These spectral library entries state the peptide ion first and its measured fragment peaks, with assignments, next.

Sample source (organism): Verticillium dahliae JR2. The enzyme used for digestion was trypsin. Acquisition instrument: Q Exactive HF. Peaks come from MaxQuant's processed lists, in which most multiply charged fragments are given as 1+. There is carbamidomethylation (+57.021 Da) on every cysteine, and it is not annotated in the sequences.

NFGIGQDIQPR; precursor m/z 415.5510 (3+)
86.097 <100> <L/I immonium>
400.231 <85> <y3>
272.172 <83> <y2>
175.119 <66> <y1>
143.118 <66> <int GI-CO>
319.141 <58> <b3>
262.119 <52> <b2>
513.316 <40> <y4>
660.348 <40>
628.344 <39> <y5>
120.081 <38> <F immonium>
344.977 <38>
234.124 <36> <a2>
383.203 <27> <y3-NH3>
171.113 <25> <int GI>
531.303 <20>
101.071 <18> <Q immonium>
147.113 <17>
201.124 <17>
255.145 <17> <y2-NH3>
244.166 <17>
284.088 <16>
382.219 <15> <y3-H2O>
129.102 <12>
301.114 <12> <int GQD>
130.066 <11>
813.419 <7> <y7>
460.264 <7>
432.221 <7> <b4>
186.088 <6> <int GQ>
88.040 <6> <D immonium>
197.129 <6>
129.066 <6>
245.092 <6> <b2-NH3>
366.178 <6>
110.072 <6>
158.092 <6> <y1-NH3>
87.055 <6> <a1>
400.176 <5>
217.097 <5>
130.086 <5>
642.332 <5>
169.061 <5>
116.070 <5>
471.222 <4>
141.102 <4>
112.087 <4> <R-NH3 immonium>
175.087 <4>
199.181 <4>
136.076 <4>
328.166 <4>
244.092 <4> <int QD>
159.092 <4>
227.066 <4>
365.192 <4>
215.081 <4>
102.056 <4>
351.164 <4>
187.088 <3>
200.139 <3>
555.269 <3>
618.347 <3>
215.141 <3>
117.701 <3>
Probability: 99%

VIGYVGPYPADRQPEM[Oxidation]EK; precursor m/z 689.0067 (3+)
185.165 <100> <a2>
1216.563 <86> <y10>
1533.696 <53> <y13>
1152.565 <50> <y10-CH4SO>
213.160 <40> <b2>
1852.855 <35> <y16>
1469.700 <33> <y13-CH4SO>
270.181 <28> <b3>
405.249 <27> <a4>
458.272 <26>
1632.768 <25> <y14>
193.098 <25> <int GY-CO>
233.129 <21> <int PY-CO>
894.930 <18>
221.092 <18> <int GY>
155.082 <16> <int GP>
272.171 <15>
1469.687 <14>
649.288 <13> <y5>
728.406 <11>
320.161 <11> <int GYV>
1104.509 <11>
334.176 <10> <int IGY>
213.087 <10>
933.440 <10> <y7>
318.145 <9> <int GPY>
1412.685 <9> <y12-CH4SO>
443.248 <9>
895.420 <9> <b16²⁺>
221.128 <9>
261.124 <8> <int PY>
173.129 <8>
738.839 <8> <y12²⁺>
433.242 <8> <b4>
423.191 <8> <y3>
357.225 <8>
258.149 <7> <y2-H2O>
829.445 <7>
175.119 <7>
359.193 <7> <y3-CH4SO>
1176.538 <6>
1476.666 <6> <y12>
201.125 <6>
1568.777 <6> <y14-CH4SO>
235.145 <4>
557.341 <4>
389.219 <4>
147.114 <4> <y1>
768.349 <4>
854.405 <4>
585.284 <4> <y5-CH4SO>
941.420 <4>
275.139 <4>
671.378 <4>
290.149 <3>
276.154 <3> <y2>
305.159 <3>
377.183 <3> <int GYVG>
419.229 <3>
1056.457 <3>
1412.667 <3>
1031.430 <3> <y8-NH3>
249.124 <3>
1070.459 <3>
Probability: 99%